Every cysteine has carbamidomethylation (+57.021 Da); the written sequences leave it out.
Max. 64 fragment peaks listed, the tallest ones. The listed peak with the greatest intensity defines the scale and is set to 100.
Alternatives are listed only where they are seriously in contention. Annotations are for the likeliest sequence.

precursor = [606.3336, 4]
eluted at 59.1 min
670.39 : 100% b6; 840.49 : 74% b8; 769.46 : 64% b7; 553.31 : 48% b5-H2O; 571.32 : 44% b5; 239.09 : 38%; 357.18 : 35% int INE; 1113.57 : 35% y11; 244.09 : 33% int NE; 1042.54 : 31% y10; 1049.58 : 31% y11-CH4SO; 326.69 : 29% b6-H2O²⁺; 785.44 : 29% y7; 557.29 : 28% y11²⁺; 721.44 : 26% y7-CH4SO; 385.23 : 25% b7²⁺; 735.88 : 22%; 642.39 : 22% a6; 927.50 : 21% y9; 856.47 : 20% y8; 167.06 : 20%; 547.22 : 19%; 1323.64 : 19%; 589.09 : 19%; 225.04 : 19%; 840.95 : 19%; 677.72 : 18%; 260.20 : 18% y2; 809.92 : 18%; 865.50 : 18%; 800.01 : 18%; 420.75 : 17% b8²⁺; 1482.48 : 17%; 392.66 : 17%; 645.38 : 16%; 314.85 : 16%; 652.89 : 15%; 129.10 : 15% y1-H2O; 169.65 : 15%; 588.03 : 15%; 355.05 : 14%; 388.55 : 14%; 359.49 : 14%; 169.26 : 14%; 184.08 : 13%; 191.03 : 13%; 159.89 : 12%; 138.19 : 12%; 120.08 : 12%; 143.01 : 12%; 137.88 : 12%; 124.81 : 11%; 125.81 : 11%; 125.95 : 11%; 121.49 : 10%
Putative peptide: RAEITVVAINELADAAGM(ox)AHLLK
How sure: strong
Lower-ranked matches: nothing close
Mods: oxidation on M18
Chemical formula: C105H180N30O33S
Theoretical neutral mass: 2421.3050 Da
Matched intensity: 58%
Protein: D-erythrose-4-phosphate dehydrogenase (epd, P0A9B8)
Location: 27-49
Organism: Escherichia coli
Measured neutral mass: 2421.305 Da

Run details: The specimen is from Escherichia coli. Experimental condition: material: Fanconi anaemia monoubiquitin ligase complex; extract: SCX fractionation; fraction: SCX 25 to 28. The sample was digested using trypsin. What were the spectra measured on? Q Exactive.